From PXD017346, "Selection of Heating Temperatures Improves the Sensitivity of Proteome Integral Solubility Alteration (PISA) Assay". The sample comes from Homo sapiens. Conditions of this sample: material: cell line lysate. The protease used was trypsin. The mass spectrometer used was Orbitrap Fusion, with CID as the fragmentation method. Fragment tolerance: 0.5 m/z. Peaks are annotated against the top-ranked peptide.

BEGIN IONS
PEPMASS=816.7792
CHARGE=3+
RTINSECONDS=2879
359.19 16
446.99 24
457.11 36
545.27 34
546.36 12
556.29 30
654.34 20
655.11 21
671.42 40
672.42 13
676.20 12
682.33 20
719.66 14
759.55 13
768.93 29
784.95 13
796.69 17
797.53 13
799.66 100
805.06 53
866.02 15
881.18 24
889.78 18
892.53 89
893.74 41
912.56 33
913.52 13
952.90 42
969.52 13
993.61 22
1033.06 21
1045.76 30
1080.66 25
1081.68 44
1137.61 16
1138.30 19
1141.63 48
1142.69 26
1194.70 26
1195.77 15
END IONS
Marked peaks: 359.19 y3 +AIR, 545.27 y4 +W, 682.33 y5 +H, 892.53 y7 +PL, 446.99 y7 2+, 993.61 y8 +T, 1080.66 y9 +S, 1194.70 y10 +N, 654.34 y11 2+ +L, 768.93 y14 2+ +GGD, 889.78 y16 2+ +QL, 1081.68 y20 2+, 556.29 b4, 671.42 b5 +D, 912.56 b7 +QL, 969.52 b8 +G, 1141.63 b10 +GD, 952.90 b17 2+, 1045.76 b18 2+ +W, 1137.61 b20 2+ +AI, 546.36 y4 M+1, 672.42 b5 M+1, 913.52 b7 M+1, 1142.69 b10 M+1, 1195.77 y10 M+1
Proposed peptides:
1) [TMT6plex]-GAVVDQLGGDLNSTPLHWAIR	0.99
Elemental formula: C106[13C]4H175N30[15N]O32; Monoisotopic mass: 2447.3124 Da; Error: +1.4 ppm; Intensity explained: 63%; Bond coverage: 14 of 20; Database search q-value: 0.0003; Taxon: Homo sapiens; Precursor neutral mass: 2447.316 Da; Order taken from the database: A2-V4, Q6-L7, G9-D10, P15-L16, A19-I20